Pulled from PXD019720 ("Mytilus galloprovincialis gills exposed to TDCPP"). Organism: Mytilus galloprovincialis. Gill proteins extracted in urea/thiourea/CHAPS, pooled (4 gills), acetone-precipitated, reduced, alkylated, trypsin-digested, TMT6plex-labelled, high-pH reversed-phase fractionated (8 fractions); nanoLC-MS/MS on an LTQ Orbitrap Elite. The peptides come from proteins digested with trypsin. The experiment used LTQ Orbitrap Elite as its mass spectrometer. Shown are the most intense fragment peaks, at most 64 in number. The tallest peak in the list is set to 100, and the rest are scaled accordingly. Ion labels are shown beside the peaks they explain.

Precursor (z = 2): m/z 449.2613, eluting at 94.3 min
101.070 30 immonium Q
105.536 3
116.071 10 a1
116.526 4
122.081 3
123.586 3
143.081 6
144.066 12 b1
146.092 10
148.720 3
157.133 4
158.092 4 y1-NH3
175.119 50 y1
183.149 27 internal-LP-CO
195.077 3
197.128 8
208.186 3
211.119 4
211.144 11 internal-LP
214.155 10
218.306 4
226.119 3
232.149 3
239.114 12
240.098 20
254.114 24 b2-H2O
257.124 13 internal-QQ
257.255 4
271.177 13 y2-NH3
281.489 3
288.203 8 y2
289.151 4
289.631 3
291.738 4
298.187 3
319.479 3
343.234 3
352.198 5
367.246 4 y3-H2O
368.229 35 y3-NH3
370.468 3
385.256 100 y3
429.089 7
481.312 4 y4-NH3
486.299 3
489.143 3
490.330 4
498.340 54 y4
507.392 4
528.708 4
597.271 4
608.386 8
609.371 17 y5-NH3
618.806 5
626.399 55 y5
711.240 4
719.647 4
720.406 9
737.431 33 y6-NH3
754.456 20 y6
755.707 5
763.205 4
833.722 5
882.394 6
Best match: [Acetyl]-TQQLPIR
Conf.: very strong, 99%
Modifications: acetylation on the N-terminus
Monoisotopic mass: 896.5080 Da
Share of listed intensity explained: 70%
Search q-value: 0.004
Residues whose order the peaks leave open: none